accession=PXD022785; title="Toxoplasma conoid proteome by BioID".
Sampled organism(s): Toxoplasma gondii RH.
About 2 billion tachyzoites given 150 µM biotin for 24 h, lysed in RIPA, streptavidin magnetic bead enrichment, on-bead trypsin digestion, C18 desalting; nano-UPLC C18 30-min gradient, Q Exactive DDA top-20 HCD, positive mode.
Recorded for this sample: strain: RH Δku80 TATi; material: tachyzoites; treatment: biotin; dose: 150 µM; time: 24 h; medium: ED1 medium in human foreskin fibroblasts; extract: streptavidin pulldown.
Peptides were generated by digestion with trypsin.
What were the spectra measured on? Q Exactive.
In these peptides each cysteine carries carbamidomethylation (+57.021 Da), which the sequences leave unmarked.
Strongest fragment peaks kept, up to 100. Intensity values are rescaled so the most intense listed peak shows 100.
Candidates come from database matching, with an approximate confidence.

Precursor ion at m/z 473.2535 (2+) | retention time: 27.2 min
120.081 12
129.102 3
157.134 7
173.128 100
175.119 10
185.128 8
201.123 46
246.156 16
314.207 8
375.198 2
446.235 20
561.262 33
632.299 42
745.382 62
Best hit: SILADAEAR, confident, 99%
Modified residues: none
Elemental formula: C39H68N12O15
Monoisotopic mass: 944.4927 Da
Precursor error: -0.3 ppm
Share of listed intensity explained: 96%
Protein: Acetyl-coA carboxylase (BN1205_071180, V4YZX5)
Position in protein: 1022-1030
Measured neutral mass: 944.492 Da
Labelled peaks: 175.119 = y1+, 246.156 = y2+, 375.198 = y3+, 446.235 = y4+, 561.262 = y5+, 632.299 = y6+, 745.382 = y7+, 201.123 = b2+, 314.207 = b3+, 173.128 = a2+, 157.134 = internal LA-CO, 185.128 = internal LA